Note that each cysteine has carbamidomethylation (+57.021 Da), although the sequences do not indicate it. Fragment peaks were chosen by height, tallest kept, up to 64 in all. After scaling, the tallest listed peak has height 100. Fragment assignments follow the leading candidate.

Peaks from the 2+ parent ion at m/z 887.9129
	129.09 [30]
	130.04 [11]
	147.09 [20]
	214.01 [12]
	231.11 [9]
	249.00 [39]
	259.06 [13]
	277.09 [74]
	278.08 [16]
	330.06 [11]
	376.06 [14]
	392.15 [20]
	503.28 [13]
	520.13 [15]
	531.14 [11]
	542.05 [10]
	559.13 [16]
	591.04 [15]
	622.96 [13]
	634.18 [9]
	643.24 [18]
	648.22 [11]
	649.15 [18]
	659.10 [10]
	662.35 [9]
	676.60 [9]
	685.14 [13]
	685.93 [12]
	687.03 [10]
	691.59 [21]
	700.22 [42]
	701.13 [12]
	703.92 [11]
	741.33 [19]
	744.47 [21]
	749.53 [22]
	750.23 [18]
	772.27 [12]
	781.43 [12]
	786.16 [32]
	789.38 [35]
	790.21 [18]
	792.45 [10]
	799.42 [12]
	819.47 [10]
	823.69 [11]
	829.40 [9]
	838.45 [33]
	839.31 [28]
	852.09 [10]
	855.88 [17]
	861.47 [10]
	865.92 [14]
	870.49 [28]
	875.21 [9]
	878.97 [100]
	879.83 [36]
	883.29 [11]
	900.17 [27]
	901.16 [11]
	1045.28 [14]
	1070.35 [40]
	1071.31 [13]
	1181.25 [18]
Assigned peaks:
147.09: y1 +K
392.15: y3 +NM
520.13: y4 +Q
649.15: y5 +E
786.16: y6 +H
900.17: y7 +N
1070.35: y9 +GL
643.24: y11²⁺ +SQ
700.22: y12²⁺ +N
277.09: b2 +EF
376.06: b3 +V
875.21: b8
259.06: b2-H2O
559.13: b5-H2O
249.00: a2
878.97: precursor-H2O²⁺
901.16: y7 13C
1071.31: y9 13C
ID: EFVNSQGLNHEQNMK
Posterior probability: 0.99
Close rivals: none
Error: +0.5 ppm
Intensity explained: 42%
Cleavages seen: 10 of 14
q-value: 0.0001
Taxon: Drosophila melanogaster
Observed mass: 1773.811 Da

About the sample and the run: The study's record names Drosophila melanogaster and Homo sapiens. Sample details: strain: S2. Enzyme: trypsin. Spectrometer: Orbitrap Fusion. Fragment m/z values are accurate only to about 0.5.